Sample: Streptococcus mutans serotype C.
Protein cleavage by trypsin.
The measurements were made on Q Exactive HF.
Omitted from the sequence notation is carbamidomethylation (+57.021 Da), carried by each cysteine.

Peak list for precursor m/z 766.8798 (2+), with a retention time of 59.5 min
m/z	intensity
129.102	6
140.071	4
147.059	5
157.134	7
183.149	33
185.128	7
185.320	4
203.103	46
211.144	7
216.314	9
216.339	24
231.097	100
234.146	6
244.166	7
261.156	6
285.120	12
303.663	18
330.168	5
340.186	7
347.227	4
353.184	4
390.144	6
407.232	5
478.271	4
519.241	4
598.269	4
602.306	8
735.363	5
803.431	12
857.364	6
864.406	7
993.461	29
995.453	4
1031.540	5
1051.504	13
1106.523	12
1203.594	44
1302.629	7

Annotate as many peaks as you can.
129.10 y1-H2O
183.15 internal PI-CO
203.10 a2
211.14 internal PI
231.10 b2
234.15 y2
330.17 b3
340.19 internal PIE
347.23 y3
478.27 y4
598.27 internal PIEEE
602.31 y10++
735.36 y6
864.41 y7
993.46 y8
1106.52 y9
1203.59 y10

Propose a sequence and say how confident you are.
TEVPIEEEQMLSK (confidence 99%)

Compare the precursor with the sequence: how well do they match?
Computed m/z 766.8793, giving +0.7 ppm error.

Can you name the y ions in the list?
y2, y3, y4, y6, y7, y8, y9 and y10.